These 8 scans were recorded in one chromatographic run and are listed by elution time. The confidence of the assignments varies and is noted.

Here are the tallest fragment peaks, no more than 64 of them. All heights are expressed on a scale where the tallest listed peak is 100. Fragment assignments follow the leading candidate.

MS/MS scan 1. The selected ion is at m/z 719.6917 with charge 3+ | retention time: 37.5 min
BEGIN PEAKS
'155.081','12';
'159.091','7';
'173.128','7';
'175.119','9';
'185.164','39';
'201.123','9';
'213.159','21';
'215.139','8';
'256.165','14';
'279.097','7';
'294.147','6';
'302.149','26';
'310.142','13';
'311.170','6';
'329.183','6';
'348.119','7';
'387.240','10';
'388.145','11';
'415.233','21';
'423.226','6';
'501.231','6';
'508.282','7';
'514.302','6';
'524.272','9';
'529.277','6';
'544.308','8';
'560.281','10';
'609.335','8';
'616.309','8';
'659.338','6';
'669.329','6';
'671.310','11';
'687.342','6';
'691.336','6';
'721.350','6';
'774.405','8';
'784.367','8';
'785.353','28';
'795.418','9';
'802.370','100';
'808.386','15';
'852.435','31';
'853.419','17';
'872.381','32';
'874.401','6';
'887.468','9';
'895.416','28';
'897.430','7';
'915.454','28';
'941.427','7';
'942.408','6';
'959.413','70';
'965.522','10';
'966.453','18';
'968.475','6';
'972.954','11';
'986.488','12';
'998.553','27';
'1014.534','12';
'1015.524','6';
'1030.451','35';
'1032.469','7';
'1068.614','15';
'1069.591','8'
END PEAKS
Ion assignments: a2+ = 185.164, b2+ = 213.159, int PGF = 302.149, y2+ = 310.142, int LPGF = 415.233, y3+ = 423.226, b5+ = 514.302, y4+ = 524.272, int PGFLGG = 529.277, y5+ = 671.310, y6-CH4SO+ = 721.350, y6+ = 785.353, y7-CH4SO+ = 808.386, y7+ = 872.381, y8-CH4SO+ = 895.416, y8+ = 959.413, y9-CH4SO+ = 966.453, y19++ = 972.954, b11+ = 1014.534, y9+ = 1030.451
Best match: VLPGFLGGSADLASSNM[+15.9949]TLM[+31.9898]K - 90%
Modifications: oxidation on M17 and dioxidation on M20 | Theoretical neutral mass: 2156.0493 Da | Error: +1.8 ppm | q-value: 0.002

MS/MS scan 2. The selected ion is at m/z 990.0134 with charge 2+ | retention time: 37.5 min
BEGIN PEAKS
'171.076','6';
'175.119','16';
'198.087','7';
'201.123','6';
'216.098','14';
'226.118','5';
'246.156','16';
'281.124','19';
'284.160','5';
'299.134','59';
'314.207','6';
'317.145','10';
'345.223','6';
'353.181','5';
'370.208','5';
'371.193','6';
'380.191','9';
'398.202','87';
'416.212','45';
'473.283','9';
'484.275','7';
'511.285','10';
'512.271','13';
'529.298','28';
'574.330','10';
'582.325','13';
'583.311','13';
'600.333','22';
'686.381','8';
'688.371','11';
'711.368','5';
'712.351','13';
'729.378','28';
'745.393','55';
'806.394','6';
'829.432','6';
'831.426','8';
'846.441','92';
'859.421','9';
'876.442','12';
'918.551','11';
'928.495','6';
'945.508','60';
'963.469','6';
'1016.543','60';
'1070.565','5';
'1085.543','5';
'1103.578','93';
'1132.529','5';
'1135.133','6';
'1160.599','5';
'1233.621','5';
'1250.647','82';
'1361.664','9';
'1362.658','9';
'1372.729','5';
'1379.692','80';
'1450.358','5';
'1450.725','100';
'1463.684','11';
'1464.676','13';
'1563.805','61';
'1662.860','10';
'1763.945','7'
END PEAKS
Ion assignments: no assignments
Best match: no reliable match

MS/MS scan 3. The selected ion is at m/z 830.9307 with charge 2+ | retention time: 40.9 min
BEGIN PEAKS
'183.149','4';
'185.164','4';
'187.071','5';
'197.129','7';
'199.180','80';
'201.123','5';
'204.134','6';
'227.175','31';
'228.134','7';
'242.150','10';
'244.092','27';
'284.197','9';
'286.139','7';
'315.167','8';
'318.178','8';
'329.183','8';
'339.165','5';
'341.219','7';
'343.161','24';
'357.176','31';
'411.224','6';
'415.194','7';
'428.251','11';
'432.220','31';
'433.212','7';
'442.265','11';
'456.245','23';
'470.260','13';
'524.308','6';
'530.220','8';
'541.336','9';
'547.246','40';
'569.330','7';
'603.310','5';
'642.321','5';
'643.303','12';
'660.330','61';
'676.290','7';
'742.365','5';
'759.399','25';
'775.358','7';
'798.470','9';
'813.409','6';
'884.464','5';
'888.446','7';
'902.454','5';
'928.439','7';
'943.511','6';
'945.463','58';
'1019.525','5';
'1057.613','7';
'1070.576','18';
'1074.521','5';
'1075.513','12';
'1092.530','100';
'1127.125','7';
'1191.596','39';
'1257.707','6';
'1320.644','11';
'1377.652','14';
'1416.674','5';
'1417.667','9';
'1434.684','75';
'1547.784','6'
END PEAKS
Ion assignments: int GE = 187.071, a2+ = 199.180, y2+ = 204.134, b2+ = 227.175, int LGG = 228.134, int GGE = 244.092, b3+ = 284.197, int GEV = 286.139, y3+ = 318.178, b4+ = 341.219, int LDN = 343.161, int LGGE = 357.176, y4-NH3+ = 415.194, y4+ = 432.220, a5+ = 442.265, b5+ = 470.260, y5-NH3+ = 530.220, a6+ = 541.336, y5+ = 547.246, b6+ = 569.330, y6-H2O+ = 642.321, y6-NH3+ = 643.303, y6+ = 660.330, y7-NH3+ = 742.365, y7+ = 759.399, b8-H2O+ = 813.409, b9+ = 902.454, y9-NH3+ = 928.439, y9+ = 945.463, y10-H2O+ = 1074.521, y10-NH3+ = 1075.513, y10+ = 1092.530, y11+ = 1191.596, y12+ = 1320.644, y13+ = 1377.652, y14-H2O+ = 1416.674, y14-NH3+ = 1417.667, y14+ = 1434.684
Best match: ILGGEVFDAVLDNNGK - 75%

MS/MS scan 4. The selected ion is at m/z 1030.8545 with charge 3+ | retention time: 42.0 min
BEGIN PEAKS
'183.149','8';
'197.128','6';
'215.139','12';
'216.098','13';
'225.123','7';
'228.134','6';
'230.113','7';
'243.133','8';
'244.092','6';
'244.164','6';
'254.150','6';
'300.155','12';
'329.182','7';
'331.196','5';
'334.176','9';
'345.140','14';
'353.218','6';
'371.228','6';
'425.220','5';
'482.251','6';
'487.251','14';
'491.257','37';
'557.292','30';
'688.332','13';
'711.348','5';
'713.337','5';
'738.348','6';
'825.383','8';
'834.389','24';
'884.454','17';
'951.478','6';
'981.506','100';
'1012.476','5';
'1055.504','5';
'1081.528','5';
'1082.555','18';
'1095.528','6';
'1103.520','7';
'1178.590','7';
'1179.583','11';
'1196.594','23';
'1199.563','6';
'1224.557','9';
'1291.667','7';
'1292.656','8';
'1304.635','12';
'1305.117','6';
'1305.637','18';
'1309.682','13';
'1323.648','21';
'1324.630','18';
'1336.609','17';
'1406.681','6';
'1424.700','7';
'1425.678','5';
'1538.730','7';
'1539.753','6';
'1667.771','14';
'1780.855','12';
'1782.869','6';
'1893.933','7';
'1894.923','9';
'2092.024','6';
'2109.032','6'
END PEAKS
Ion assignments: int PV = 197.128, a2+ = 215.139, int TN = 216.098, b2-H2O+ = 225.123, int LN = 228.134, b2+ = 243.133, int NE = 244.092, y2+ = 244.164, int LNT = 329.182, y3+ = 331.196, int TNE = 345.140, int PPVM = 425.220, y9-H2O++ = 482.251, y9++ = 491.257, y5+ = 557.292, y6+ = 688.332, b15-H2O++ = 825.383, b15++ = 834.389, y8+ = 884.454, y9+ = 981.506, y10+ = 1082.555, y11-H2O+ = 1178.590, y11+ = 1196.594, y12-H2O+ = 1291.667, y12-NH3+ = 1292.656, b12-H2O+ = 1305.637, y12+ = 1309.682, b12+ = 1323.648, b13-H2O+ = 1406.681, b13+ = 1424.700, b14+ = 1538.730, b15+ = 1667.771, b16+ = 1780.855, b17+ = 1893.933, b17+ isotope = 1894.923, b19-NH3+ = 2092.024, b19+ = 2109.032
Best match: ELTDEELASHVVTNEILNTPPVMPESPK at M+1 - 99%
Modifications: none | Theoretical neutral mass: 3088.5274 Da | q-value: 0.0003

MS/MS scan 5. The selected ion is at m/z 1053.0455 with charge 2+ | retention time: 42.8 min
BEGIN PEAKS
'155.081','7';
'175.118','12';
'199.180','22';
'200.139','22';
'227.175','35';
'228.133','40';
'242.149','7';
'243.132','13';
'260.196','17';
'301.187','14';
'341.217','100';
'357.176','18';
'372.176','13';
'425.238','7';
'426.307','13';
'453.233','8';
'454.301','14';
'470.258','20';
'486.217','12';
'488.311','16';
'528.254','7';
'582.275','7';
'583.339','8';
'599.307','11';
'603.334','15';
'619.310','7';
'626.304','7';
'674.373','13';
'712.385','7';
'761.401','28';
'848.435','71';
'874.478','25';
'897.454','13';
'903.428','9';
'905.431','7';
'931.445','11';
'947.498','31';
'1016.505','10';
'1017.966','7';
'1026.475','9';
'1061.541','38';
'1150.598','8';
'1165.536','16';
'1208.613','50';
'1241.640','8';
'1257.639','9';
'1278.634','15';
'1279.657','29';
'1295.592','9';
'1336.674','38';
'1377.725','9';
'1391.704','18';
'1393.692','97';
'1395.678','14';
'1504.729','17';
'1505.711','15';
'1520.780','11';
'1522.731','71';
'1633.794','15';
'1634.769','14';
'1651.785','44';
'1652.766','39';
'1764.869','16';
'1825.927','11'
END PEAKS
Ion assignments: a2+ = 199.180, int LN-CO = 200.139, b2+ = 227.175, int LN = 228.133, int LE = 243.132, y2+ = 260.196, b3+ = 341.217, int NLE = 357.176, int LEE = 372.176, a4+ = 426.307, b4+ = 454.301, int LNLE = 470.258, int NLEE = 486.217, y4+ = 488.311, b5+ = 583.339, y5+ = 603.334, y6+ = 674.373, b6+ = 712.385, y7+ = 761.401, y8+ = 848.435, b9+ = 897.454, y18-NH3++ = 931.445, y9+ = 947.498, y10+ = 1061.541, y11+ = 1208.613, b12+ = 1257.639, y12+ = 1279.657, y13+ = 1336.674, y14+ = 1393.692, y15-H2O+ = 1504.729, y15-NH3+ = 1505.711, y15+ = 1522.731, y16-NH3+ = 1634.769, y16+ = 1651.785, y17+ = 1764.869
Best match: ILNLEEGGAFNVSSADDILK - 75%

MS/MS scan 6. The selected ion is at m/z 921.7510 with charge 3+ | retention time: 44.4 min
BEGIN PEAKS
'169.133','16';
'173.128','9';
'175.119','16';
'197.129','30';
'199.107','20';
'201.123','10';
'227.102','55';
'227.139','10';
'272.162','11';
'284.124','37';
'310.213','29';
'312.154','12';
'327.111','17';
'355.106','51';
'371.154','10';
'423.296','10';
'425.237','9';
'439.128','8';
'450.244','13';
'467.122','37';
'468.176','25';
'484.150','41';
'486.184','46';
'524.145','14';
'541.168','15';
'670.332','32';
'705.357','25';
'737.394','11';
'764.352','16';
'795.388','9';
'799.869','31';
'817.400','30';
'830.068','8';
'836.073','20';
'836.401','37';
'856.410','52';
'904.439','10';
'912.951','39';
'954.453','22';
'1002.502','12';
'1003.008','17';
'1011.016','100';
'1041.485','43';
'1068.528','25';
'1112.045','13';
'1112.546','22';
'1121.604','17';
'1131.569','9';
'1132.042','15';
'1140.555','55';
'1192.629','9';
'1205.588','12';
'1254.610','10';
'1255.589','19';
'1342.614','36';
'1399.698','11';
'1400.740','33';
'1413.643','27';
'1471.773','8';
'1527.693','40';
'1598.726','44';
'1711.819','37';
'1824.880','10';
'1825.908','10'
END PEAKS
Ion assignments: int PV-CO = 169.133, y1+ = 175.119, int PV = 197.129, int PE-CO = 199.107, int PE = 227.102, int PEG = 284.124, int PVI = 310.213, int DPV = 312.154, a3+ = 327.111, b3+ = 355.106, int PEGS = 371.154, int PVIL = 423.296, int DPVI = 425.237, y3+ = 450.244, b4-NH3+ = 467.122, b4+ = 484.150, int PEGSD = 486.184, b5-NH3+ = 524.145, b5+ = 541.168, y5+ = 670.332, y13++ = 764.352, y14++ = 799.869, y6+ = 817.400, y23+++ = 836.073, y23+++ isotope = 836.401, y15++ = 856.410, y16-NH3++ = 904.439, y16++ = 912.951, y7+ = 954.453, y18-NH3++ = 1002.502, y18-NH3++ isotope = 1003.008, y18++ = 1011.016, y8+ = 1041.485, y19++ = 1068.528, y20++ = 1112.045, y20++ isotope = 1112.546, y21-NH3++ = 1132.042, y9+ = 1140.555, y10+ = 1255.589, y11+ = 1342.614, y12+ = 1413.643, y13+ = 1527.693, y14+ = 1598.726, y15+ = 1711.819, y16+ = 1824.880
Best match: C[+57.0215]N[-17.0265]PEGSDPVILANASDVSHFGYFQR - 65%

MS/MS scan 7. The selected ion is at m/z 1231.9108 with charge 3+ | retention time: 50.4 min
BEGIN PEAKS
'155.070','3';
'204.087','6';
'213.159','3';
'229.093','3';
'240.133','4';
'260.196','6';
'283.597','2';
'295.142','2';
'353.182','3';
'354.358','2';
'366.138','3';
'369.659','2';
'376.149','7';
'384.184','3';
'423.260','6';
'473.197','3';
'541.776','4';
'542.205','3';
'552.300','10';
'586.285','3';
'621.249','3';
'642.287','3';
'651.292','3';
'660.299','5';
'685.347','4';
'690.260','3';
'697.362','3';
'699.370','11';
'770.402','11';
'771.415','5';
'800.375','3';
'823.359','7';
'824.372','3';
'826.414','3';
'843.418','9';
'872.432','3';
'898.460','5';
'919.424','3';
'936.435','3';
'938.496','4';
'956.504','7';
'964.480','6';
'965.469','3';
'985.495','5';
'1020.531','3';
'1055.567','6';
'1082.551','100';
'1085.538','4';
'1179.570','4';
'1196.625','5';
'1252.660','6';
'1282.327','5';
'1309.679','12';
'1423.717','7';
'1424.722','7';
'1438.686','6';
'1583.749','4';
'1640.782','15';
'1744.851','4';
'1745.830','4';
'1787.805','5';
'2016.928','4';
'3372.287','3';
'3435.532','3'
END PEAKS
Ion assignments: int LV = 213.159, int NN = 229.093, b3-H2O+ = 240.133, y2+ = 260.196, int PSQA = 384.184, y3+ = 423.260, int SEQQ = 473.197, y9++ = 541.776, y4+ = 552.300, int PSQAFE = 660.299, y5+ = 699.370, y6+ = 770.402, b8+ = 843.418, y7+ = 898.460, b9-H2O+ = 938.496, b9+ = 956.504, y8+ = 985.495, b10+ = 1055.567, y9+ = 1082.551, y11+ = 1252.660, y12+ = 1309.679, y13+ = 1423.717, y13+ isotope = 1424.722, y14+ = 1583.749, y15+ = 1640.782
Best match: GISLSEQQLVDC[+57.0215]AGAFNNFGC[+57.0215]NGGLPSQAFEYIK at M+2 - 55%; or GISLSEQQLVDC[+57.0215]AGAFN[+0.9840]NFGC[+57.0215]NGGLPSQAFEYIK at M+1 - 20%; or GISLSEQQLVDC[+57.0215]AGAFNN[+0.9840]FGC[+57.0215]NGGLPSQAFEYIK at M+1 - 10%
Either deamidation, or the instrument picked a heavier isotope.

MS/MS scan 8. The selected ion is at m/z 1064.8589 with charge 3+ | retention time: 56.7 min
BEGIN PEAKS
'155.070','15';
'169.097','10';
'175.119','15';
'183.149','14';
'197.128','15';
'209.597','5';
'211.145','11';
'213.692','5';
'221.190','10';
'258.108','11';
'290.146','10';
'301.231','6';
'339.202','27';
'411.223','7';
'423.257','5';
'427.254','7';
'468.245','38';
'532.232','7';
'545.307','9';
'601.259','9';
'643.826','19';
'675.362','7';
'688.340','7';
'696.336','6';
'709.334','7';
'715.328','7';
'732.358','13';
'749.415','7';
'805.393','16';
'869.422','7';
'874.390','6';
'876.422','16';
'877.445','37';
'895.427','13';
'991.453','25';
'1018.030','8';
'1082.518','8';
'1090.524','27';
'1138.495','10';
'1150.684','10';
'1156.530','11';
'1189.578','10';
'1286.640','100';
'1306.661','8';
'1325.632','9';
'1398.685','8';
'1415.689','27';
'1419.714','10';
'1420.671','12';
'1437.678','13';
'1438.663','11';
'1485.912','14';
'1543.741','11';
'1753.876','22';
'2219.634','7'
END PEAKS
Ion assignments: int PA = 169.097, y1+ = 175.119, int LP-CO = 183.149, int PV = 197.128, int LP = 211.145, int QE = 258.108, y2+ = 290.146, int PLQ = 339.202, int PVVD = 411.223, int PLQE = 468.245, b5-H2O+ = 532.232, y5+ = 545.307, y12++ = 643.826, b7-H2O+ = 732.358, y7+ = 805.393, y8+ = 876.422, y16++ = 877.445, b8-H2O+ = 895.427, y9+ = 991.453, y19++ = 1018.030, y10+ = 1090.524, b10-H2O+ = 1138.495, b10+ = 1156.530, y11+ = 1189.578, y12+ = 1286.640, y13+ = 1415.689, b13-NH3+ = 1420.671, b13+ = 1437.678, y14+ = 1543.741, y16+ = 1753.876
Best match: EGSYLSIYDQPALPLQEPVVDAMEAAIDR at M+2 - 90%
Modifications: none | Theoretical neutral mass: 3189.5540 Da | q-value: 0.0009

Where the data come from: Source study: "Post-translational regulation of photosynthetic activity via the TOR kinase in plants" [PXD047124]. Source organism: Nicotiana benthamiana. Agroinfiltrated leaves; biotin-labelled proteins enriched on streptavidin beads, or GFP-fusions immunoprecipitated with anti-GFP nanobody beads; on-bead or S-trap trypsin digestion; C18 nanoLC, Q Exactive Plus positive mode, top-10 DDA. Conditions of this sample: material: leaf; treatment: biotin labelling; extract: streptavidin enrichment of biotinylated proteins. Peptides were generated by digestion with trypsin. MS/MS fragmentation: HCD.